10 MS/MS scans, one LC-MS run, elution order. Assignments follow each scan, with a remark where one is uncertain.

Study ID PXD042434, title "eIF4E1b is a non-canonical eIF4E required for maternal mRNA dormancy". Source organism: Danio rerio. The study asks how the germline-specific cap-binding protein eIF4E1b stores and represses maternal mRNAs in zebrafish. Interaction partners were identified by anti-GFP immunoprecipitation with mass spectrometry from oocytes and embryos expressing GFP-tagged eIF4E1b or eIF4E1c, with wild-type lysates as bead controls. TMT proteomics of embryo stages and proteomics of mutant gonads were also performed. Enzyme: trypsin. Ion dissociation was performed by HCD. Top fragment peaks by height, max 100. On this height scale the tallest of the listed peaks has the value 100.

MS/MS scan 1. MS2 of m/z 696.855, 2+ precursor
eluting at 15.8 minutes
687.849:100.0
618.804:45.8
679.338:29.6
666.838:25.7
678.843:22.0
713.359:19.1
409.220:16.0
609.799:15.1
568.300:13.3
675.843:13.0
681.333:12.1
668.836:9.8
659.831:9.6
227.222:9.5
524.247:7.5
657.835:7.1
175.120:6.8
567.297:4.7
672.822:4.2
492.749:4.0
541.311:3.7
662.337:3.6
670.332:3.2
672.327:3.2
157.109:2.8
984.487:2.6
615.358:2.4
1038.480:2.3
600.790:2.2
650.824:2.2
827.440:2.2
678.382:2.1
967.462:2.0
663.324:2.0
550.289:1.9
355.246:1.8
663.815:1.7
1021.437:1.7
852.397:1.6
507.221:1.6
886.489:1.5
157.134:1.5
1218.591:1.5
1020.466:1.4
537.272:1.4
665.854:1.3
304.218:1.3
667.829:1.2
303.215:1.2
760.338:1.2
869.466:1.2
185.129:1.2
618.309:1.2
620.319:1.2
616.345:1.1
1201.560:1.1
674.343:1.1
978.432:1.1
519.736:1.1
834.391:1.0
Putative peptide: LAR[+14.0157]GEGDRDAYR
Certainty: fairly high
Chemical formula: C57H93N21O20; Bond coverage: 7 of 11; Protein's organism: Danio rerio; Precursor neutral mass: 1391.695 Da
Annotation: y1-H2O = 157.109, a2 = 157.134, y1 = 175.120, b2 = 185.129, b3 = 355.246, y3 = 409.220, b9++ = 492.749, y4-NH3 = 507.221, y9++ = 519.736, y4 = 524.247, b5 = 541.311, b11-H2O++ = 600.790, b11++ = 609.799, y5-H2O = 662.337, y5-NH3 = 663.324, prec-H2O++ = 687.849, b7 = 713.359, y7-H2O = 834.391, y7 = 852.397, b8 = 869.466, b9-NH3 = 967.462, b9 = 984.487, y9-NH3 = 1021.437, b11-NH3 = 1201.560, b11 = 1218.591

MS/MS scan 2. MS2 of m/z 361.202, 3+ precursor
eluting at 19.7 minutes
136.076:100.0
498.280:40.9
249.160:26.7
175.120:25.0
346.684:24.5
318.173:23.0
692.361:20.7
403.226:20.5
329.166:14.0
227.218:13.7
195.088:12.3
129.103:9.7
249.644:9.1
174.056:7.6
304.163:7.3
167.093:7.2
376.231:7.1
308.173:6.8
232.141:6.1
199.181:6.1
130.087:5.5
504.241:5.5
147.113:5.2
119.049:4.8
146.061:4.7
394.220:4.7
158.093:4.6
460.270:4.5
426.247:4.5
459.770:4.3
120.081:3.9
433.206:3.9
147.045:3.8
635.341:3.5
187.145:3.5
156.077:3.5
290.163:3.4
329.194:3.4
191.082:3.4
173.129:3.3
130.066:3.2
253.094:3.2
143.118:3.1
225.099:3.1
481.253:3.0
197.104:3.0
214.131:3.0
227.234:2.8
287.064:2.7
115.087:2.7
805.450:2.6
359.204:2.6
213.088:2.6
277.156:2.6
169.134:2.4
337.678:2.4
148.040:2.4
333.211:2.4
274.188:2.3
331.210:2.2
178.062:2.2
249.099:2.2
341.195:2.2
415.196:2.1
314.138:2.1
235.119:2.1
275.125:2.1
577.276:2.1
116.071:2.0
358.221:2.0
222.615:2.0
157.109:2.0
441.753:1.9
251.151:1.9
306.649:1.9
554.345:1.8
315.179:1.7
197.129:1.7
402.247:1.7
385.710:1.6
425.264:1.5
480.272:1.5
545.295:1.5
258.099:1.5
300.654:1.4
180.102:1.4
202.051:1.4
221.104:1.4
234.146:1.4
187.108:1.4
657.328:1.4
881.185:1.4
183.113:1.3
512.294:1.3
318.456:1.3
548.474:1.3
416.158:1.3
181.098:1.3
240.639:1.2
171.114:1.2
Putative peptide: YIIGHHSVR
Certainty: high
Chemical formula: C49H76N16O12; Bond coverage: 7 of 8; Precursor neutral mass: 1080.584 Da
Annotation: Imm-Y = 136.076, int. IG-CO = 143.118, y1-H2O = 157.109, y1-NH3 = 158.093, int. GH-CO = 167.093, int. IG = 171.114, y1 = 175.120, int. SV = 187.108, int. GH = 195.088, int. HS-CO = 197.104, int. HS = 225.099, y4-H2O++ = 240.639, a2 = 249.160, y4++ = 249.644, y2 = 274.188, int. HH = 275.125, b2 = 277.156, int. IGH = 308.173, y5++ = 318.173, y6-H2O++ = 337.678, y6++ = 346.684, y7-H2O++ = 394.220, y7++ = 403.226, y8++ = 459.770, y8++ M+1 = 460.270, y4-H2O = 480.272, y4-NH3 = 481.253, y4 = 498.280, y5 = 635.341, y6 = 692.361, y7 = 805.450

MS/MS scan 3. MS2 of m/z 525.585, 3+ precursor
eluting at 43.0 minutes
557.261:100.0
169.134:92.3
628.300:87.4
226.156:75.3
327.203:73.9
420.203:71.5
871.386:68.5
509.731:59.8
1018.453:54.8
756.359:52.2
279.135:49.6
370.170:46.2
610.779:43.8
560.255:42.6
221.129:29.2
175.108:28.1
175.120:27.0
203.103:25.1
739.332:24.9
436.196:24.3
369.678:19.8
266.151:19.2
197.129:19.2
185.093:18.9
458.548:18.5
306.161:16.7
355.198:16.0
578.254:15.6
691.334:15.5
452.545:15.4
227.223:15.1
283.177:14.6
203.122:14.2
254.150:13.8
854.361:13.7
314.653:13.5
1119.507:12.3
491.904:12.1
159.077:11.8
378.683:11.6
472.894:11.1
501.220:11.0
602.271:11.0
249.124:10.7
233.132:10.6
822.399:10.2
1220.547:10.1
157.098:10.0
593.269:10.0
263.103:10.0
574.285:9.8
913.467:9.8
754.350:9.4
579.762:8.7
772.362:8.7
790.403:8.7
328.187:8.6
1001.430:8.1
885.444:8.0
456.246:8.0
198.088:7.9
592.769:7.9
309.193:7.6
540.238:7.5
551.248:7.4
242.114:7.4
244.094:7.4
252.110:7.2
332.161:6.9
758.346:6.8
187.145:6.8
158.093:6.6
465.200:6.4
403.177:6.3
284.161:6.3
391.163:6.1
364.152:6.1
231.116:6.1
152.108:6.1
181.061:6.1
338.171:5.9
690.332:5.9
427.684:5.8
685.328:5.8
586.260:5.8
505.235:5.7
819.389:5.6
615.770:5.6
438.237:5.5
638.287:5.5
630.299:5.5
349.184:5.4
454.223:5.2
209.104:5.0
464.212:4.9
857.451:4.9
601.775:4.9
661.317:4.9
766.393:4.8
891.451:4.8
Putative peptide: TGT[-18.0106]ITTFDQAHNMR
Certainty: medium
Competing matches: T[-18.0106]GTITTFDQAHNMR - very low
Protein's organism: Danio rerio; Precursor neutral mass: 1573.733 Da
Annotation (first sequence): y1-NH3 = 158.093, b2 = 159.077, int. T[-18.0106]I-CO = 169.134, int. TT-CO = 175.108, y1 = 175.120, int. TT-H2O = 185.093, int. T[-18.0106]I = 197.129, int. TT = 203.103, int. AH = 209.104, int. TF-CO = 221.129, b3 = 242.114, int. DQ = 244.094, int. TF = 249.124, int. HN = 252.110, int. GT[-18.0106]I = 254.150, int. FD = 263.103, y4++ = 279.135, y2 = 306.161, y5++ = 314.653, a4 = 327.203, b4 = 355.198, int. TFD = 364.152, y6-NH3++ = 370.170, y6++ = 378.683, int. FDQ = 391.163, y3-NH3 = 403.177, y3 = 420.203, y7-NH3++ = 427.684, y7++ = 436.196, b5-H2O = 438.237, b5 = 456.246, int. TTFD = 465.200, y12+++ = 472.894, y13+++ = 491.904, y8-NH3++ = 501.220, y8++ = 509.731, y4-NH3 = 540.238, y9-H2O++ = 551.248, y4 = 557.261, y9++ = 560.255, y10-H2O++ = 601.775, y10-NH3++ = 602.271, y10++ = 610.779, y5 = 628.300, y6-NH3 = 739.332, y6 = 756.359, b8 = 819.389, y7-NH3 = 854.361, y7 = 871.386, y8-NH3 = 1001.430, y8 = 1018.453, y9 = 1119.507, y10 = 1220.547

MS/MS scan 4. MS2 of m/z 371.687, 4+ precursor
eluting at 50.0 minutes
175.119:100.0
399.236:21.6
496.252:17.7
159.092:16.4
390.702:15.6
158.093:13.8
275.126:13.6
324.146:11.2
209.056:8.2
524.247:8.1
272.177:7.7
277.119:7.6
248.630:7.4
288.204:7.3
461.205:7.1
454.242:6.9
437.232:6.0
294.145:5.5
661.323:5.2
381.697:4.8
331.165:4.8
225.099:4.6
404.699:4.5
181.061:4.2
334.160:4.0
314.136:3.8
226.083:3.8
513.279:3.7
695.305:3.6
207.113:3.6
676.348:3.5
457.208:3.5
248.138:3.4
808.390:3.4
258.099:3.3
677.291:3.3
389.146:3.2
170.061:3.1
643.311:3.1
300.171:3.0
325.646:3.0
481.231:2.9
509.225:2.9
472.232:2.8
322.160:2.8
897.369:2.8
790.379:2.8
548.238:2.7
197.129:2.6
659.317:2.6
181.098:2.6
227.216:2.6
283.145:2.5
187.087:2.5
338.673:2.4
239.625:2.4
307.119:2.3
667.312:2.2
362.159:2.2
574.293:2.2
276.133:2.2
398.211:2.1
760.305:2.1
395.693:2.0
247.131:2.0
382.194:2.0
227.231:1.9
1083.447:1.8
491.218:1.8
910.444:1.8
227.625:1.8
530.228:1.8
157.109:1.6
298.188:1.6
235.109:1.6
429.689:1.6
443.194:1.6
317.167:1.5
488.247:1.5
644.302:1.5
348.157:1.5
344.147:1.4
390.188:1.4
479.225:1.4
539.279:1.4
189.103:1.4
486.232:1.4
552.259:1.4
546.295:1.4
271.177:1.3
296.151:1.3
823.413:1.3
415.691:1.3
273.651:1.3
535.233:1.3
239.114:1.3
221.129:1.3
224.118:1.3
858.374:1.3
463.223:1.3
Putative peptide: IWHHSFYNE[-18.0106]LR
Certainty: fairly high
Chemical formula: C71H94N20O16; Bond coverage: 9 of 10; Protein's organism: Danio rerio; Precursor neutral mass: 1482.719 Da
Annotation: y1-H2O = 157.109, y1-NH3 = 158.093, Imm-W = 159.092, y1 = 175.119, int. SF-CO = 207.113, int. HS = 225.099, int. NE[-18.0106] = 226.083, int. SF = 235.109, int. HH-CO = 247.131, y4-H2O++ = 248.138, y4-NH3++ = 248.630, y2-NH3 = 271.177, a2 = 272.177, int. HH = 275.126, y2 = 288.204, int. WH-CO = 296.151, b2 = 300.171, b5-H2O++ = 322.160, int. WH = 324.146, b5++ = 331.165, y5++ = 338.673, int. HHS-H2O = 344.147, int. HHS = 362.159, int. YNE[-18.0106] = 389.146, b6-H2O++ = 395.693, y3 = 399.236, b6++ = 404.699, b3 = 437.232, int. WHH = 461.205, b7++ = 486.232, y4-NH3 = 496.252, int. HHSF = 509.225, y4 = 513.279, int. HSFY = 535.233, a4 = 546.295, int. WHHS = 548.238, b4 = 574.293, b5-H2O = 643.311, y5-NH3 = 659.317, b5 = 661.323, y5 = 676.348, b6-H2O = 790.379, b6 = 808.390, y6 = 823.413, y7 = 910.444

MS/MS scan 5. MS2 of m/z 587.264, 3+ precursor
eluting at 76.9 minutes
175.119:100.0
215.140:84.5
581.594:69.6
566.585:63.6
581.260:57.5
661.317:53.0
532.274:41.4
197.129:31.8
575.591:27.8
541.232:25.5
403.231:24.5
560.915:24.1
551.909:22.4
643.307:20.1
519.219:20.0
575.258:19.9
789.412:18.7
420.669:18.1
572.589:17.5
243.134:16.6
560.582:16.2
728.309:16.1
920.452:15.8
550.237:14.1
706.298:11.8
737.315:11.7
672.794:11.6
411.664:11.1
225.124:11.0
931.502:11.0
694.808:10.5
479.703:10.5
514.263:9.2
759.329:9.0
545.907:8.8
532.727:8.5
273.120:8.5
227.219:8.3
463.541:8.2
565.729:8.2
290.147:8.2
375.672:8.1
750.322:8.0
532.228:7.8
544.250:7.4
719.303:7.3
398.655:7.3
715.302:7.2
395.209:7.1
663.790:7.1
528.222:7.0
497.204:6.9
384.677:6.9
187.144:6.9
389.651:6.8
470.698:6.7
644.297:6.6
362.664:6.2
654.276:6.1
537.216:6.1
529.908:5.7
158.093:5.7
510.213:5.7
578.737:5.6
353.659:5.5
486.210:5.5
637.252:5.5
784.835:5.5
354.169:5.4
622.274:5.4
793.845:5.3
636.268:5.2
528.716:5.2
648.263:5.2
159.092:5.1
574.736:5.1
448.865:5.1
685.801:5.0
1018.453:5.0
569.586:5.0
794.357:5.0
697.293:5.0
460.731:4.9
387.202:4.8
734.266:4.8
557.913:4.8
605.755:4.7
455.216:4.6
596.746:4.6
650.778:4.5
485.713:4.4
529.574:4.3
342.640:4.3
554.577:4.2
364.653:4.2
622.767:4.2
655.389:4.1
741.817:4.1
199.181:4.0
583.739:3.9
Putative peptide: ELETLTDMKEELDR with a calcium ion in place of two protons (+37.947 Da) (unlocalised)
Certainty: fairly high
Protein's organism: Danio rerio; Precursor neutral mass: 1758.770 Da
Annotation: y1-NH3 = 158.093, y1 = 175.119, a2 = 215.140, b2-H2O = 225.124, b2 = 243.134, y2-NH3 = 273.120, y2 = 290.147, b3-H2O = 354.169, y6++ = 395.209, y3 = 403.231, b4-H2O = 455.216, y7++ = 460.731, y11+++ = 463.541, y4-H2O = 514.263, y4 = 532.274, y8++ = 537.216, b9-H2O++ = 541.232, y13+++ = 544.250, b9++ = 550.237, y9-H2O++ = 578.737, prec-H2O+++ = 581.260, prec-NH3+++ = 581.594, b10-H2O++ = 605.755, y5-H2O = 643.307, y5 = 661.317, y11-H2O++ = 685.801, y11++ = 694.808, y12-H2O++ = 750.322, y12++ = 759.329, y6 = 789.412, y7 = 920.452

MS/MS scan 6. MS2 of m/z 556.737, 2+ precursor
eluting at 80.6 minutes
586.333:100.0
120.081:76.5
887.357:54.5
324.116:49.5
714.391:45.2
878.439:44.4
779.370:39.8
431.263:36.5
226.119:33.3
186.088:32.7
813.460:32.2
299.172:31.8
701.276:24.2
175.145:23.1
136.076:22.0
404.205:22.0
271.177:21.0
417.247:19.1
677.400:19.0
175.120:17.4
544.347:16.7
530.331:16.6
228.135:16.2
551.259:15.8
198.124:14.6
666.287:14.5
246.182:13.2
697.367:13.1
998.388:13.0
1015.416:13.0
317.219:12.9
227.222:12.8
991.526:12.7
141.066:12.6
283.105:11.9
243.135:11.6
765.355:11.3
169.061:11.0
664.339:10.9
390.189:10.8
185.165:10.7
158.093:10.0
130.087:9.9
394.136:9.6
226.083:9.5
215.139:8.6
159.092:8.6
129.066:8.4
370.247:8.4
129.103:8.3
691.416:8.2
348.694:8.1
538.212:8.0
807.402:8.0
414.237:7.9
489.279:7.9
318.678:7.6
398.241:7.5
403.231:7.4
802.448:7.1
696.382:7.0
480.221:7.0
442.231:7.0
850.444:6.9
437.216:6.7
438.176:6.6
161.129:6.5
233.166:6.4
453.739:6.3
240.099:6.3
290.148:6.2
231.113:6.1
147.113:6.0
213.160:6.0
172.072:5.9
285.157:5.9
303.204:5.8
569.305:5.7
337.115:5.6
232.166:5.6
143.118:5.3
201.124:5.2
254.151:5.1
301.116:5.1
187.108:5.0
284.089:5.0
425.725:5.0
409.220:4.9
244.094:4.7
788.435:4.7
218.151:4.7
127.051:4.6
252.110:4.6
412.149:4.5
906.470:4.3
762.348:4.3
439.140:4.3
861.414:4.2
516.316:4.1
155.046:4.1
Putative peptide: PQWYVDC[+45.9877]R
Certainty: fairly high
Protein's organism: Danio rerio; Precursor neutral mass: 1111.459 Da
Annotation: Imm-Y = 136.076, y1-NH3 = 158.093, Imm-W = 159.092, y1 = 175.120, a2 = 198.124, b2 = 226.119, y2 = 324.116, y3 = 439.140, y4 = 538.212, y5 = 701.276, y6 = 887.357, y7-NH3 = 998.388, y7 = 1015.416

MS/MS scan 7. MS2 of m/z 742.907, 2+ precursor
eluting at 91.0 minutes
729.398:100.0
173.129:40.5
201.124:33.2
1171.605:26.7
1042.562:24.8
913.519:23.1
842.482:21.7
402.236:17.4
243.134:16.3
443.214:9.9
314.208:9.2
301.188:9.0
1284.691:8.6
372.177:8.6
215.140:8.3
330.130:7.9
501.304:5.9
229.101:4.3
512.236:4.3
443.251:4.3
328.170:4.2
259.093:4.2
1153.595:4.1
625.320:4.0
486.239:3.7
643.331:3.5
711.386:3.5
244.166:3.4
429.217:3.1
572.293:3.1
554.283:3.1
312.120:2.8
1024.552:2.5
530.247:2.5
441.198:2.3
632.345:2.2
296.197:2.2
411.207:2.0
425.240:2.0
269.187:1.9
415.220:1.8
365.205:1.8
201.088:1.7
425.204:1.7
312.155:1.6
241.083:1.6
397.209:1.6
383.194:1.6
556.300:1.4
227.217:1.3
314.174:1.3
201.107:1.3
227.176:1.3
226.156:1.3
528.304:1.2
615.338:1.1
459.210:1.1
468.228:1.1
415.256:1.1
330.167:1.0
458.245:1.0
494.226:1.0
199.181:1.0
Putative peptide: SIIEEAIPMVTGPK
Certainty: high
Chemical formula: C66H113N15O21S; Bond coverage: 11 of 13; Protein's organism: Danio rerio; Precursor neutral mass: 1483.799 Da
Annotation: a2 = 173.129, int. II-CO = 199.181, int. EA = 201.088, int. PM-CO = 201.107, b2 = 201.124, int. IE-CO = 215.140, y2-H2O = 226.156, int. II = 227.176, int. PM = 229.101, int. EE-H2O = 241.083, int. IE = 243.134, y2 = 244.166, int. EE = 259.093, b3-H2O = 296.197, y3 = 301.188, int. EEA-H2O = 312.120, int. EAI = 314.174, b3 = 314.208, int. PMV = 328.170, int. EEA = 330.130, y7++ = 365.205, int. IEE = 372.177, y4 = 402.236, a4 = 415.256, b4-H2O = 425.240, int. PMVT = 429.217, int. IEEA = 443.214, b4 = 443.251, int. PMVTG = 486.239, y5 = 501.304, b5-H2O = 554.283, b5 = 572.293, a6 = 615.338, b6-H2O = 625.320, y6 = 632.345, b6 = 643.331, y7-H2O = 711.386, y7 = 729.398, y8 = 842.482, y9 = 913.519, y10-H2O = 1024.552, y10 = 1042.562, y11-H2O = 1153.595, y11 = 1171.605, y12 = 1284.691

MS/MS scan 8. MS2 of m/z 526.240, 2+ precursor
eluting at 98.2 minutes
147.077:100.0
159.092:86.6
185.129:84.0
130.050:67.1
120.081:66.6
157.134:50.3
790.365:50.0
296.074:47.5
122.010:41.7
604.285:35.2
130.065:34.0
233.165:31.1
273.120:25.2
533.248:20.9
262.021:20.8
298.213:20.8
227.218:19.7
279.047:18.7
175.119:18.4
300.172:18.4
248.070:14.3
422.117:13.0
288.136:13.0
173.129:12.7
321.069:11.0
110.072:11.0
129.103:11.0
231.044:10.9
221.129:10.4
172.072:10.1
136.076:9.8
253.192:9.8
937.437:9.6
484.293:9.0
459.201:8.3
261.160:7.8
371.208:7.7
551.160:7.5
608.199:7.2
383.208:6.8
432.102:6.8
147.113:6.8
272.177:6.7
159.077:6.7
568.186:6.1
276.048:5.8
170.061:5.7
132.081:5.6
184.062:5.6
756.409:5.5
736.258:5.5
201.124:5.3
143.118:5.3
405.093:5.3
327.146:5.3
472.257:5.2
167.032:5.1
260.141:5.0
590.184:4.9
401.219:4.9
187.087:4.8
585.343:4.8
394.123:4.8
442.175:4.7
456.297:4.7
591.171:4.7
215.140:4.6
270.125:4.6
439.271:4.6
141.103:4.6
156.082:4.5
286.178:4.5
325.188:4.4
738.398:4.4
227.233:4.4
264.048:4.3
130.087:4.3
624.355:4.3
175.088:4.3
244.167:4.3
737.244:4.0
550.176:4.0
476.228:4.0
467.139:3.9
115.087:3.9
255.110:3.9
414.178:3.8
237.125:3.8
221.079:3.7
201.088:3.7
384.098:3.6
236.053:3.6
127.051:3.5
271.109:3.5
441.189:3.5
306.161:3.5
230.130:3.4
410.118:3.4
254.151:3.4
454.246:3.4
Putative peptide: IAIWTGNC[+45.9877]Q
Certainty: fairly high
Protein's organism: Danio rerio; Precursor neutral mass: 1050.465 Da
Annotation: y1-NH3 = 130.050, y1 = 147.077, a2 = 157.134, int. TG = 159.077, Imm-W = 159.092, int. GN = 172.072, b2 = 185.129, int. NC[+45.9877]-CO = 236.053, int. TGN-H2O = 255.110, int. WT-CO = 260.141, int. NC[+45.9877] = 264.048, int. WT-H2O = 270.125, int. IW-CO = 272.177, int. TGN = 273.120, y2-NH3 = 279.047, int. WT = 288.136, y2 = 296.074, b3 = 298.213, int. IW = 300.172, int. GNC[+45.9877] = 321.069, int. AIW = 371.208, int. IWT-H2O = 383.208, int. IWT = 401.219, y3 = 410.118, int. TGNC[+45.9877] = 422.117, a4 = 456.297, int. WTGN = 459.201, y4 = 467.139, int. AIWT = 472.257, b4 = 484.293, y5-H2O = 550.176, y5-NH3 = 551.160, y5 = 568.186, b5 = 585.343, b6-H2O = 624.355, y6-H2O = 736.258, y6-NH3 = 737.244, b7-H2O = 738.398, b7 = 756.409

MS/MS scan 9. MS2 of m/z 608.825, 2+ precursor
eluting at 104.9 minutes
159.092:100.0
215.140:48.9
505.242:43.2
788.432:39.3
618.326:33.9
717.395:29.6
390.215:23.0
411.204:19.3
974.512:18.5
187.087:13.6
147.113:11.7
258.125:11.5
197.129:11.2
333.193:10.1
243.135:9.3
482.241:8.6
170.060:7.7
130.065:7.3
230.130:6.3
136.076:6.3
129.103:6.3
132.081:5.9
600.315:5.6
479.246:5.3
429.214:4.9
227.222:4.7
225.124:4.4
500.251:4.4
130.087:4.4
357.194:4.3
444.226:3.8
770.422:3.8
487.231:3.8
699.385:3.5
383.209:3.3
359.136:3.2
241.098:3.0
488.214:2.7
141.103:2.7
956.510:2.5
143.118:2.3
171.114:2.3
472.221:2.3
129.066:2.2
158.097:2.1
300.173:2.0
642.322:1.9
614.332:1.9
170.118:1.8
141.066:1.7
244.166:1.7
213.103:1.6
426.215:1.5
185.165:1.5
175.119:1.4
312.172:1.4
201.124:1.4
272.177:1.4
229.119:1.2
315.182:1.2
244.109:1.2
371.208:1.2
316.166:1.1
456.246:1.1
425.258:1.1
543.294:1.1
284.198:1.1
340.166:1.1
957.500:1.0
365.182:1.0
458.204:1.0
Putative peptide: ELWAVLN[+0.9840]GWK
Certainty: high
Chemical formula: C59H85N13O15; Bond coverage: 8 of 9; Protein's organism: Danio rerio; Precursor neutral mass: 1215.635 Da
Annotation: y1-H2O = 129.103, y1-NH3 = 130.087, int. AV-CO = 143.118, y1 = 147.113, Imm-W = 159.092, int. AV = 171.114, int. LN[+0.9840]-CO = 201.124, a2 = 215.140, b2-H2O = 225.124, int. LN[+0.9840] = 229.119, int. WA-CO = 230.130, b2 = 243.135, int. GW = 244.109, int. WA = 258.125, int. LW-CO = 272.177, int. AVL = 284.198, int. LW = 300.173, y2-H2O = 315.182, y2-NH3 = 316.166, y2 = 333.193, int. WAV = 357.194, int. N[+0.9840]GW = 359.136, int. LWA = 371.208, y3 = 390.215, b3-H2O = 411.204, b3 = 429.214, int. LN[+0.9840]GW = 472.221, y8-NH3++ = 479.246, b4-H2O = 482.241, y4-H2O = 487.231, y4-NH3 = 488.214, b4 = 500.251, y4 = 505.242, prec-NH3++ = 600.315, y5 = 618.326, y6 = 717.395, y7 = 788.432, y8 = 974.512

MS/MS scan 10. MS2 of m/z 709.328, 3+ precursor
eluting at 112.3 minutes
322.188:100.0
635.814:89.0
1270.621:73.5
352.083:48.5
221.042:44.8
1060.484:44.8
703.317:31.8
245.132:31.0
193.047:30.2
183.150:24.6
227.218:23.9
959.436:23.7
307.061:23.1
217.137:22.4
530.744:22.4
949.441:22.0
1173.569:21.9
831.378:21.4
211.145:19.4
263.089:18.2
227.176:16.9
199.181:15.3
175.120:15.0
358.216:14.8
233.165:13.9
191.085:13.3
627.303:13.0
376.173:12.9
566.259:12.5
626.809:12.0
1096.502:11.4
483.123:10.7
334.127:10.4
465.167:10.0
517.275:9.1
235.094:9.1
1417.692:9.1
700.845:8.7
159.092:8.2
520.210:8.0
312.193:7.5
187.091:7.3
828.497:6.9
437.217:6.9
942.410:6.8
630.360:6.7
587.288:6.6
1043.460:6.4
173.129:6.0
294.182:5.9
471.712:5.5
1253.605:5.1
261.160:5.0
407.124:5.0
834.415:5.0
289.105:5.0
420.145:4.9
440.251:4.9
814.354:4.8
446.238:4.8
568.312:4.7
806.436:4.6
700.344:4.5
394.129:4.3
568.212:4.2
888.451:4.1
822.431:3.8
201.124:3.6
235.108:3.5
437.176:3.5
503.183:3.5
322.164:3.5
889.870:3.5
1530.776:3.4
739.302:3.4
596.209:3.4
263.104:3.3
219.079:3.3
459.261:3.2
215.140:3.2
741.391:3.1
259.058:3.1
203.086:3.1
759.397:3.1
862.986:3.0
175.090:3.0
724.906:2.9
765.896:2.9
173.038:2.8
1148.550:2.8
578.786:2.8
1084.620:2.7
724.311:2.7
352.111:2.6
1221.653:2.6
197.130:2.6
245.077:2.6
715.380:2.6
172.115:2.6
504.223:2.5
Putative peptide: C[+45.9877]AMMLLFPLTQQHEDFR
Certainty: fairly high
Protein's organism: Danio rerio; Precursor neutral mass: 2124.962 Da
Annotation: int. AM-CO = 175.090, y1 = 175.120, int. PL-CO = 183.150, a2 = 193.047, int. LT-H2O = 197.130, int. LL-CO = 199.181, int. AM = 203.086, int. PL = 211.145, int. LT = 215.140, int. ML-CO = 217.137, b2 = 221.042, int. LL = 227.176, int. LF-CO = 233.165, int. MM-CO = 235.094, int. DF-CO = 235.108, int. ED = 245.077, int. ML = 245.132, int. LF = 261.160, int. MM = 263.089, int. DF = 263.104, int. PLT-H2O = 294.182, int. PLT = 312.193, y2 = 322.188, int. AMM = 334.127, b3 = 352.083, int. MLL = 358.216, int. MML = 376.173, y3 = 437.217, int. PLTQ = 440.251, int. FPLT = 459.261, y7-NH3++ = 471.712, b4 = 483.123, y8++ = 530.744, y4 = 566.259, a5 = 568.212, int. PLTQQ = 568.312, y9++ = 587.288, b5 = 596.209, y10-H2O++ = 626.809, y10-NH3++ = 627.303, y10++ = 635.814, y11-H2O++ = 700.344, y5 = 703.317, y12++ = 765.896, y6-NH3 = 814.354, y13++ = 822.431, y6 = 831.378, y7-NH3 = 942.410, y7 = 959.436, y8-NH3 = 1043.460, y8 = 1060.484, y9 = 1173.569, y10-NH3 = 1253.605, y10 = 1270.621, y11 = 1417.692, y12 = 1530.776